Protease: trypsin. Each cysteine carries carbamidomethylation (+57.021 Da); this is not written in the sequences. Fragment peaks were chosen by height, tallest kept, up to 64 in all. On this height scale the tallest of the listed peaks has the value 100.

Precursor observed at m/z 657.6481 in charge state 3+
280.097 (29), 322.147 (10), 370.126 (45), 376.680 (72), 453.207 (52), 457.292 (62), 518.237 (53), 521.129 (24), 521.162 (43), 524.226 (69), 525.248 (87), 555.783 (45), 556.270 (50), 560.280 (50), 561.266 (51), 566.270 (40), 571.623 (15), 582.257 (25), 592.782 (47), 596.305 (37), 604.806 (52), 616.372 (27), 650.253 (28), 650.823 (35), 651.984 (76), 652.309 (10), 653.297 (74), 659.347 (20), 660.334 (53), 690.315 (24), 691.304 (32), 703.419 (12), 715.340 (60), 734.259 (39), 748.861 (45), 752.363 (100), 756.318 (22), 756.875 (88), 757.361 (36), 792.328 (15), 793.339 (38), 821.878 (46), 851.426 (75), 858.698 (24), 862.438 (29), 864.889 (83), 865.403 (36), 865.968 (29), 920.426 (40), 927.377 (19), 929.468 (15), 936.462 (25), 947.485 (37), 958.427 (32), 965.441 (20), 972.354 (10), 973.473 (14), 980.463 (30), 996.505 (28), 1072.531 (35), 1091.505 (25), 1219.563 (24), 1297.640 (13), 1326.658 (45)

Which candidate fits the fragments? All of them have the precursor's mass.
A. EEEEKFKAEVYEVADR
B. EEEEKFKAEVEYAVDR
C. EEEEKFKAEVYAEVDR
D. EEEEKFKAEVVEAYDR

Answer: D

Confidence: 0.98
Annotation:
453.207 y3
653.297 y5
752.363 y6
376.680 y6^2
851.426 y7
980.463 y8
1326.658 y11
792.328 b6
920.426 b7
1219.563 b10
370.126 b3-H2O
973.473 b8-H2O
650.823 b11-H2O^2
715.340 b12-H2O^2
651.984 precursor-NH3^3